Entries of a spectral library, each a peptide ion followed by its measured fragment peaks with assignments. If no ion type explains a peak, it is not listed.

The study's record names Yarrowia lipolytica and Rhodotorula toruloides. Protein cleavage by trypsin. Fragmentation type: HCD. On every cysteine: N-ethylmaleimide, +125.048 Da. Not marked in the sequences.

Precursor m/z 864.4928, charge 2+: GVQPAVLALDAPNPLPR
[129.101,165] "a2"; [141.101,43] "PA-CO internal"; [157.096,114] "b2"; [169.096,147] "PA internal"; [175.119,49] "y1"
[228.133,44] "VQ internal"; [268.164,214] "PAV internal"; [272.170,166] "y2"; [285.154,240] "b3"; [381.248,125] "PAVL internal"
[452.284,128] "PAVLA internal"; [453.244,49] "b5"; [482.310,74] "y4"; [552.313,166] "b6"; [665.392,113] "b7"
[693.402,466] "y6"; [722.416,261] "y14²⁺"; [736.432,96] "b8"; [764.438,603] "y7"; [777.439,195] "y15-H2O²⁺"
[849.515,49] "b9"; [879.465,500] "y8"; [992.547,510] "y9"; [1063.584,802] "y10"; [1176.668,977] "y11"
[1275.739,254] "y12"; [1346.776,93] "y13"; [1443.826,999] "y14"
Conf.: firm, 99%

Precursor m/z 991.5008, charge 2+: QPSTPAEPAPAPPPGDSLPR
[209.091,25] "b2-NH3"; [272.171,37] "y2"; [298.138,204] "PAE internal"; [337.186,29] "PAPA internal"; [396.186,59] "b4-H2O"
[397.172,56] "b4-NH3"; [414.194,37] "b4"; [466.227,49] "PAEPA internal"; [472.288,87] "y4"; [552.294,39] "y11²⁺"
[565.263,90] "b6-NH3"; [636.335,57] "y13²⁺"; [693.317,48] "b7-H2O"; [694.304,138] "b7-NH3"; [711.327,63] "b7"
[741.389,25] "y7"; [784.904,125] "y16²⁺"; [838.445,58] "y8"; [927.474,47] "y19²⁺"; [935.493,482] "y9"
[982.496,999] "p-H2O²⁺"; [1047.502,38] "b11"; [1103.583,361] "y11"; [1271.674,787] "y13"; [1400.716,80] "y14"
[1568.809,190] "y16"
Conf.: firm, 99%